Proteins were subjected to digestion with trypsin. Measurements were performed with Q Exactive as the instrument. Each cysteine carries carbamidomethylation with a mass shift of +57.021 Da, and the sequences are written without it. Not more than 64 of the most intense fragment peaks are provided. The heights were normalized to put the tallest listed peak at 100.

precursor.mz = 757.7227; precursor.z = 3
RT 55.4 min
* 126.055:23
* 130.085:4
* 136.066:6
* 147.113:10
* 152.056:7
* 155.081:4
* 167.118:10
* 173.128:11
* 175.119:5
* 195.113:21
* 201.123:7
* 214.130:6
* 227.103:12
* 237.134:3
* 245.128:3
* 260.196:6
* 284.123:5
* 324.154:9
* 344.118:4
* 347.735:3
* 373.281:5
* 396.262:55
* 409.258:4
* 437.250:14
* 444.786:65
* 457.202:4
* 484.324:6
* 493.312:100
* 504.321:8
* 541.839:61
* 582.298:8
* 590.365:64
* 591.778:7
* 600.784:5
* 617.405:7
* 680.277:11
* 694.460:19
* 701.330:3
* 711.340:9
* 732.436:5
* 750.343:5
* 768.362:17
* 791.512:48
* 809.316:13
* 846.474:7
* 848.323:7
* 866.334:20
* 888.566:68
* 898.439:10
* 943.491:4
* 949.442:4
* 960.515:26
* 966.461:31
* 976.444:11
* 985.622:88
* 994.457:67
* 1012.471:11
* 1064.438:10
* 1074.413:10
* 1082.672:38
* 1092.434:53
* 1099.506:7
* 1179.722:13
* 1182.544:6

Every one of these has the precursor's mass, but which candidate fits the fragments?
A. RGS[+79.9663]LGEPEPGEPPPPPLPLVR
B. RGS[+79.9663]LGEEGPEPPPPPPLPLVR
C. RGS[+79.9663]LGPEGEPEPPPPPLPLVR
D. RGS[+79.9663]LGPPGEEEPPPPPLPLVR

It is B, RGS[+79.9663]LGEEGPEPPPPPPLPLVR. Matched b and y ions per candidate: 14 for A, 19 for B, 13 for C and 13 for D.

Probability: 99%
Peak identities: 155.081 -> int GP | 167.118 -> int PP-CO | 175.119 -> y1 | 195.113 -> int PP | 214.130 -> b2 | 227.103 -> int PE | 284.123 -> int EGP | 324.154 -> int PEP | 347.735 -> y6++ | 396.262 -> y7++ | 444.786 -> y8++ | 484.324 -> y4 | 493.312 -> y9++ | 541.839 -> y10++ | 582.298 -> b6-H3PO4 | 590.365 -> y11++ | 617.405 -> int PPLPLV | 680.277 -> b6 | 694.460 -> y6 | 711.340 -> b7-H3PO4 | 768.362 -> b8-H3PO4 | 791.512 -> y7 | 809.316 -> b7 | 848.323 -> b8-H2O | 866.334 -> b8 | 888.566 -> y8 | 985.622 -> y9 | 994.457 -> b10-H3PO4 | 1064.438 -> a10 | 1082.672 -> y10 | 1092.434 -> b10 | 1179.722 -> y11